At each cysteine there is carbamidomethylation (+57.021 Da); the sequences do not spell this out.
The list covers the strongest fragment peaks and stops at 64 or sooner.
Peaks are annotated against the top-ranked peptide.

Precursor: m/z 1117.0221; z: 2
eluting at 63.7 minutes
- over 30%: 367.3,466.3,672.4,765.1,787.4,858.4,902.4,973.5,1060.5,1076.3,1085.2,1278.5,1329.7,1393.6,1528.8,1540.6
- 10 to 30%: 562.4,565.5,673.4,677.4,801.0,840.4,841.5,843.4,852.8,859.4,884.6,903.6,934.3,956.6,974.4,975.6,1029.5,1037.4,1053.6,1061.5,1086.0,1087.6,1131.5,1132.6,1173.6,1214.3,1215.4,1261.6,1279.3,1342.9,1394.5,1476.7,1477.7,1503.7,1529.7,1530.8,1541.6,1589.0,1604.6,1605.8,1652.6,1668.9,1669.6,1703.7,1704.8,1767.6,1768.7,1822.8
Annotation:
| m/z | ion |
|---|---|
| 672.4 | y5 |
| 858.4 | y7 |
| 1060.5 | y9 |
| 1278.5 | y11 |
| 466.3 | b4 |
| 367.3 | b3 |
| 1540.6 | y13 |
| 787.4 | y6 |
| 1393.6 | y12 |
| 973.5 | y8 |
| 859.4 | y7 isotope |
| 1541.6 | y13 isotope |
| 840.4 | b7 |
| 1767.6 | y15 |
| 1279.3 | y11 isotope |
| 1061.5 | y9 isotope |
| 974.4 | y8 isotope |
| 1668.9 | y14 |
| 673.4 | y5 isotope |
| 1131.5 | y10 |
| 565.5 | b5 |
| 1768.7 | y15 isotope |
| 1394.5 | y12 isotope |
| 1261.6 | y11-NH3 |
| 934.3 | y16 2+ |
| 1173.6 | b10 |
| 884.6 | y15 2+ |
| 1132.6 | y10 isotope |
Rank 1: (+26.02)-INLVVQFDM(+15.99)ASDADSCLHR
Probability correct: 85%
Share of listed intensity explained: 48%
Backbone bonds with an ion: 12 of 18
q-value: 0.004
Source protein: RNA helicase (TCDM_04204, V5B1V6)
Taxon: Trypanosoma cruzi
Stretches of unproven order: I1-L3, S15-R19

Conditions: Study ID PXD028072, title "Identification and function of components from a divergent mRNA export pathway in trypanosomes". Sampled organism(s): Trypanosoma cruzi Dm28c. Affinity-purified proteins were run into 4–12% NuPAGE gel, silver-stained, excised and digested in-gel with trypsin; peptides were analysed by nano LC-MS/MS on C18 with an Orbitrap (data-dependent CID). Digestion enzyme: trypsin. Instrument: LTQ Orbitrap XL ETD. Low-resolution MS/MS; allow 0.5 m/z on fragment masses.